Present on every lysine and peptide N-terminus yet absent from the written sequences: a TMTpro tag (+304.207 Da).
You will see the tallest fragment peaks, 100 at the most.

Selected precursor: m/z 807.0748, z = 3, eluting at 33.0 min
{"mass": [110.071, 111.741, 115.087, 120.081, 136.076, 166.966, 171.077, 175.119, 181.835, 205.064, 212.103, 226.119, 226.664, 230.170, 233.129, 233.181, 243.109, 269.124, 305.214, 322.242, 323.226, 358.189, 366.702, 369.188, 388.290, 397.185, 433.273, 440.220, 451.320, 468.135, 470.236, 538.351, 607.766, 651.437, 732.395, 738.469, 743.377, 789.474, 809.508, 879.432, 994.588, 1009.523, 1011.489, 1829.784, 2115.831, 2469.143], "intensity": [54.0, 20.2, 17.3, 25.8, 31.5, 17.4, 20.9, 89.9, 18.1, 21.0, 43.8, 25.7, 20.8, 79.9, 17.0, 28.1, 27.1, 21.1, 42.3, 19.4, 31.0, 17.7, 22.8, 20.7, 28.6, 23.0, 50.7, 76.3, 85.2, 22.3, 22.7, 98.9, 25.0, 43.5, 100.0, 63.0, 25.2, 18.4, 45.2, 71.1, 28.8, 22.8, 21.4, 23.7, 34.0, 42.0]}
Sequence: QQGGGM[+15.9949]MM[+15.9949]GPGGGGAASLSK (leaning, 65%); else QQGGGM[+15.9949]M[+15.9949]MGPGGGGAASLSK (doubtful, 25%)
Localization is not certain.
Protein: AT-rich interactive domain-containing protein 1B (ARID1B, Q8NFD5)
Position in protein: 456-475
Species: Homo sapiens
Ion assignments, taking the likeliest candidate: 212.103 = internal GPG; 243.109 = internal QGG; 269.124 = internal GPGG; 305.214 = intact tag; 397.185 = internal PGGGGA; 433.273 = b1; 451.320 = y1; 538.351 = y2; 651.437 = y3; 732.395 = b5; 738.469 = y4; 809.508 = y5; 879.432 = b6; 994.588 = y8

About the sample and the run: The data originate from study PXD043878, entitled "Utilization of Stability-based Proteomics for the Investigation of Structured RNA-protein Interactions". The sample analysed here came from Homo sapiens. Sample conditions: strain: LNCaP; material: nuclear lysate. Cleaved with trypsin. Fragmentation by HCD; spectra measured on Orbitrap Exploris 480.